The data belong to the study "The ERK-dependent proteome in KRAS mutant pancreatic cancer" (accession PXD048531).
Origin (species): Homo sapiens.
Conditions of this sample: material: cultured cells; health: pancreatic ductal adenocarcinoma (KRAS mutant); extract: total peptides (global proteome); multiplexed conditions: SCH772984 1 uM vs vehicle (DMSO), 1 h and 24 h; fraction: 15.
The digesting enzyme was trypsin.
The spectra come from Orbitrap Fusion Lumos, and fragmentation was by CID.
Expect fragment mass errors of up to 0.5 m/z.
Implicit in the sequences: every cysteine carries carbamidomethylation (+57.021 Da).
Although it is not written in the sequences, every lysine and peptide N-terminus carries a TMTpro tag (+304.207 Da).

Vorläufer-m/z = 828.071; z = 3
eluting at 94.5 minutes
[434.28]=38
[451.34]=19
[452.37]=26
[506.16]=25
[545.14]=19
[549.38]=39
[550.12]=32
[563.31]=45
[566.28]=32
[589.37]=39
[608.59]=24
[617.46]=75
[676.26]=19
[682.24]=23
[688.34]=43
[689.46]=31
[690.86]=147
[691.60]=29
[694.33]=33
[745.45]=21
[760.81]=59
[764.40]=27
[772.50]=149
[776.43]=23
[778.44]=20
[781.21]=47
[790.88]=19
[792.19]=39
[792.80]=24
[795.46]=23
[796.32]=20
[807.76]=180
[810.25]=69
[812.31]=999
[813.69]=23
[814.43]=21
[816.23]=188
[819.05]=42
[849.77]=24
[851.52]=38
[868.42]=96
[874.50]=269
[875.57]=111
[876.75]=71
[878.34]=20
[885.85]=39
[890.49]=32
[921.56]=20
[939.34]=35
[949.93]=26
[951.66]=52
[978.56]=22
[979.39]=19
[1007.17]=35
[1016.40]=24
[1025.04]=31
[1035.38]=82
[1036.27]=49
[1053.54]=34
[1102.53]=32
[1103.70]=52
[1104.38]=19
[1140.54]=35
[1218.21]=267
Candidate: FNPLNTNQFYASSMEGTTR
Estimated confidence: very likely, 90%
Not ruled out: n/a
Modified residues: only the fixed ones | Formula: C102[13C]7H165N27[15N]2O35S | Theoretical neutral mass: 2481.1919 Da | Cleavages seen: 10 of 18 | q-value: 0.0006 | Residues whose order the peaks leave open: P3-L4, T6-F9, G16-R19
Annotated peaks: 434.28 (y4) | 452.37 (b1) | 563.31 (y5) | 566.28 (b2) | 690.86 (b9²⁺) | 694.33 (y6) | 772.50 (b10²⁺) | 776.43 (b4) | 807.76 (b11²⁺) | 868.42 (y8) | 890.49 (b5) | 939.34 (y9) | 1102.53 (y10)